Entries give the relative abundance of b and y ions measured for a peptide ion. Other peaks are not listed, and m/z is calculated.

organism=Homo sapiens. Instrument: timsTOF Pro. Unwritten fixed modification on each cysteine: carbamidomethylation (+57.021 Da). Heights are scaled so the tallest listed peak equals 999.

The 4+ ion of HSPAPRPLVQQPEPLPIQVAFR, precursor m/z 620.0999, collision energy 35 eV
428.743	885	b8^2+
478.277	983	b9^2+
492.293	715	y4
542.307	755	b10^2+
606.336	414	b11^2+
620.352	999	y5
719.383	877	b13^2+
733.436	699	y6
824.452	804	b15^2+
830.488	325	y7
856.479	503	b8
943.572	560	y8
955.547	260	b9
1040.625	503	y9
1083.606	625	b10

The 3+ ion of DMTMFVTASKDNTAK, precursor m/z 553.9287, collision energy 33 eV
348.122	803	b3
417.719	678	y8^2+
468.243	999	y9^2+
517.777	161	y10^2+
548.267	464	y5
591.312	999	y11^2+
656.832	404	y12^2+
676.362	125	y6
707.356	523	y13^2+
757.337	339	b14^2+
763.394	511	y7
834.432	303	y8
935.479	262	y9
984.417	172	b9
1034.548	339	y10
1181.616	404	y11

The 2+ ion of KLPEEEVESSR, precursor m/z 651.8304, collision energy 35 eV
349.183	365	y3
706.337	587	y6
835.379	999	y7
964.422	983	y8
1061.475	872	y9

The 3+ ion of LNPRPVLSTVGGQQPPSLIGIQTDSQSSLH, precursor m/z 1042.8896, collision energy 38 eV
724.404	808	b14^2+
772.931	936	b15^2+
773.342	472	y7
840.434	944	y16^2+
864.973	736	b17^2+
978.057	672	b19^2+
978.573	164	b9
1002.449	590	y9
1063.110	999	b21^2+
1077.641	663	b10
1172.554	227	y11
1285.638	599	y12

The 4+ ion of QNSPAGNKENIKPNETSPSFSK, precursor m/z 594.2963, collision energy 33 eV
243.109	79	b2
381.213	438	y3
468.245	543	y4
547.262	824	y10^2+
565.298	596	y5
652.330	999	y6
753.378	526	y7
861.924	885	b16^2+
996.463	500	y9
1093.516	245	y10

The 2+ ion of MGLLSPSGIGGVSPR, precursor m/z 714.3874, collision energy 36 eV
302.153	712	b3
359.204	697	y3
502.269	769	b5
572.315	999	y6
829.453	410	y9
926.505	323	y10
1013.537	503	y11
1126.621	273	y12
1296.727	194	y14

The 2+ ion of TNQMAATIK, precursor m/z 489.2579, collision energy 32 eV
344.156	739	b3
361.245	701	y3
432.282	999	y4
503.319	855	y5
546.234	538	b5
634.359	836	y6
762.418	711	y7

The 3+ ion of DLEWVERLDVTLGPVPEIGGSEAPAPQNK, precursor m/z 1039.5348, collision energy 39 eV
229.118	807	b2
486.267	999	y4
544.240	314	b4
628.320	160	b10^2+
654.357	596	y6
697.849	781	y14^2+
725.394	263	y7
735.385	775	b12^2+
763.896	672	b13^2+
795.910	410	y16^2+
812.422	692	b14^2+
824.420	698	y17^2+
861.957	608	b15^2+
941.469	269	y9
981.021	346	y20^2+
998.490	128	y10
1031.546	512	b18^2+
1041.536	737	b8
1055.512	340	y11
1168.596	128	y12
1232.124	288	b23^2+
1255.632	147	b10
1287.182	468	y25^2+
1394.691	365	y14
1526.785	128	b13

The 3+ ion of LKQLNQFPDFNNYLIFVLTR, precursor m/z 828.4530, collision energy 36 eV
374.739	490	y6^2+
389.251	469	y3
483.329	575	b4
485.279	45	b8^2+
488.319	696	y4
542.793	353	b9^2+
635.388	999	y5
673.349	207	b11^2+
700.390	626	y11^2+
725.430	616	b6
730.370	399	b12^2+
748.472	686	y6
806.430	419	y13^2+
811.902	399	b13^2+
861.556	636	y7
872.499	212	b7
879.964	338	y14^2+
924.986	479	b15^2+
998.520	605	b16^2+
1024.619	121	y8
1084.579	333	b9
1121.586	343	y18^2+
1138.662	313	y9
1252.705	222	y10

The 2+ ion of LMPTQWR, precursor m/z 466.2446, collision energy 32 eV
361.198	999	y2
489.257	681	y3
590.305	942	y4
687.357	897	y5
818.398	454	y6

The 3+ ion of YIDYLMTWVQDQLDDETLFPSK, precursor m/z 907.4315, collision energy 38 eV
239.637	52	y4^2+
331.198	999	y3
392.182	416	b3
468.737	687	y8^2+
478.266	393	y4
555.245	323	b4
668.329	450	b5
704.336	399	y12^2+
768.365	347	y13^2+
799.370	191	b6
821.440	404	y7
900.417	352	b7
936.467	266	y8
1026.983	179	y17^2+
1051.494	410	y9
1164.578	271	y10
1313.624	260	b10
1407.664	387	y12
1428.650	87	b11